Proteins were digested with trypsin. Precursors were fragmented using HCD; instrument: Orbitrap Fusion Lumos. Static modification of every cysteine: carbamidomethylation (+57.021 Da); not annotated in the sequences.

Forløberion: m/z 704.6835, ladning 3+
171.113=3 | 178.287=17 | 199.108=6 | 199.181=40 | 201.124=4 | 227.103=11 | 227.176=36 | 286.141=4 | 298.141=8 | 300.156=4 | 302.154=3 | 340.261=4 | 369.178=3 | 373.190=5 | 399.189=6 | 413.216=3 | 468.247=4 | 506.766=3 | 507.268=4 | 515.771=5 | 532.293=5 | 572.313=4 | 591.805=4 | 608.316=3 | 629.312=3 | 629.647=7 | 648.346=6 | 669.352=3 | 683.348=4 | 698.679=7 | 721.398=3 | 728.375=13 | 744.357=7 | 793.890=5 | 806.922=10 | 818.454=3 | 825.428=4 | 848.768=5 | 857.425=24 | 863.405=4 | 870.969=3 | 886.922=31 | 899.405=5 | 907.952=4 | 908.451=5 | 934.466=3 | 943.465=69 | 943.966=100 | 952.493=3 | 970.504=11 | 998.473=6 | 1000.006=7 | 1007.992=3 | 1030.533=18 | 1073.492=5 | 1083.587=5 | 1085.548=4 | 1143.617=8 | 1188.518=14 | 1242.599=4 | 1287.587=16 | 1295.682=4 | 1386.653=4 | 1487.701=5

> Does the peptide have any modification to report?
Yes. The peptide carries the following: oxidation on M17.

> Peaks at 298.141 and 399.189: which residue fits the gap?
With a residue mass of 101.048, threonine (T) matches the gap of 101.048.

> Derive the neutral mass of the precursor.
Applying (m/z − 1.00728) × 3 yields 2111.029 Da.

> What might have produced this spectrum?
1. PEATPFQVMIVDDHPLM[Oxidation]R [99%]

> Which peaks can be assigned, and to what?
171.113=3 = none | 178.287=17 = none | 199.108=6 = a2 | 199.181=40 = none | 201.124=4 = none | 227.103=11 = b2 | 227.176=36 = none | 286.141=4 = none | 298.141=8 = b3 | 300.156=4 = none | 302.154=3 = none | 340.261=4 = none | 369.178=3 = none | 373.190=5 = internal PFQ | 399.189=6 = b4 | 413.216=3 = none | 468.247=4 = none | 506.766=3 = none | 507.268=4 = none | 515.771=5 = none | 532.293=5 = y4 | 572.313=4 = none | 591.805=4 = none | 608.316=3 = none | 629.312=3 = y16³⁺ | 629.647=7 = y16³⁺ M+1 | 648.346=6 = none | 669.352=3 = y5 | 683.348=4 = parent-CH4SO³⁺ | 698.679=7 = parent-H2O³⁺ | 721.398=3 = none | 728.375=13 = none | 744.357=7 = none | 793.890=5 = none | 806.922=10 = none | 818.454=3 = none | 825.428=4 = y14-CH4SO²⁺ | 848.768=5 = none | 857.425=24 = y14²⁺ | 863.405=4 = none | 870.969=3 = none | 886.922=31 = none | 899.405=5 = y7 | 907.952=4 = y15²⁺ | 908.451=5 = y15²⁺ M+1 | 934.466=3 = y16-H2O²⁺ | 943.465=69 = y16²⁺ | 943.966=100 = y16²⁺ M+1 | 952.493=3 = none | 970.504=11 = none | 998.473=6 = y8 | 1000.006=7 = none | 1007.992=3 = y17²⁺ | 1030.533=18 = none | 1073.492=5 = none | 1083.587=5 = none | 1085.548=4 = none | 1143.617=8 = none | 1188.518=14 = none | 1242.599=4 = y10 | 1287.587=16 = none | 1295.682=4 = none | 1386.653=4 = none | 1487.701=5 = none
Probable co-eluting peptide: ILIGEVTVVDESEPFAHEK [z=3] - b2 227.176, b3 340.261, y3 413.216, y6 728.375, y9 1073.492, y10 1188.518, y11 1287.587, y12 1386.653, y13 1487.701